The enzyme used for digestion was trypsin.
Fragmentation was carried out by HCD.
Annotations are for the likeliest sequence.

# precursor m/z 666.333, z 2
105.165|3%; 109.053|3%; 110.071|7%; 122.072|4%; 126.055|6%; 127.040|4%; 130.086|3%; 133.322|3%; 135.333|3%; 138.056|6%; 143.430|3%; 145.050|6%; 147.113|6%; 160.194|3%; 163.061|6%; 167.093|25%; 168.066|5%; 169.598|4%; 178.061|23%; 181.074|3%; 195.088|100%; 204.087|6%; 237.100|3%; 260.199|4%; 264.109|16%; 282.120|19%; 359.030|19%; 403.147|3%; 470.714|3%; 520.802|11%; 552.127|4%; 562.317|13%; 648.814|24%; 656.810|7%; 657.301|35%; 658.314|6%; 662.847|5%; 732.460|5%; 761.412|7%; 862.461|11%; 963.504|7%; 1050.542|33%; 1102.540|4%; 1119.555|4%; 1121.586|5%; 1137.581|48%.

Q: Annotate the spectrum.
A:
Imm-H	110.071
y(1)-NH3	130.086
y(1)	147.113
a(2)	167.093
b(2)	195.088
y(2)	260.199
b(3)-H2O	264.109
b(3)	282.120
y(5)	562.317
y(7)	761.412
y(8)	862.461
y(9)	963.504
y(10)	1050.542
y(11)-H2O	1119.555
y(11)	1137.581

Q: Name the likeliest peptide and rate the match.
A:
1) GHSSTTAQSSQLK [99%]

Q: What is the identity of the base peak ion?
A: Ion: b(2). m/z: 195.088. Corresponds to the first 2 residues (GH), charge 1+.